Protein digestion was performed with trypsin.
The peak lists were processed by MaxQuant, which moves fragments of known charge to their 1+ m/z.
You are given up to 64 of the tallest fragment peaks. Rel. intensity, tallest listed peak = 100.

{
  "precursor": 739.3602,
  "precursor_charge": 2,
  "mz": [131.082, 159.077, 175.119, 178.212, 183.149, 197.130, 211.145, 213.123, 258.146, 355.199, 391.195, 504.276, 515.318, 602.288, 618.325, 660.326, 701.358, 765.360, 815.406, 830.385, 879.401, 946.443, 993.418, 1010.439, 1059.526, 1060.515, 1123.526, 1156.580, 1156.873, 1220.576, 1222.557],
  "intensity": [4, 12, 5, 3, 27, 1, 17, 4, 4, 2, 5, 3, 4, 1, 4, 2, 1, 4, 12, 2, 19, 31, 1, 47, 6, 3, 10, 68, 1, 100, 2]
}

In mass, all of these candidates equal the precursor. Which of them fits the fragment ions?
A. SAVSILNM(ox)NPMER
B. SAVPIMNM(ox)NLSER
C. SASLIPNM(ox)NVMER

B, sequence SAVPIMNM(ox)NLSER.

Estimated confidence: very high
Labelled peaks: 1220.576 is y10; 1156.580 is y10-CH4SO; 1010.439 is y8; 946.443 is y8-CH4SO; 183.149 is int(PI-CO); 879.401 is y7; 211.145 is int(PI); 159.077 is b2; 815.406 is y7-CH4SO; 1123.526 is y9; 1059.526 is y9-CH4SO; 391.195 is y3; 175.119 is y1; 765.360 is y6; 131.082 is a2; 618.325 is y5; 258.146 is b3; 504.276 is y4; 355.199 is b4; 660.326 is y11++; 993.418 is y8-NH3; 701.358 is y6-CH4SO; 197.130 is int(VP)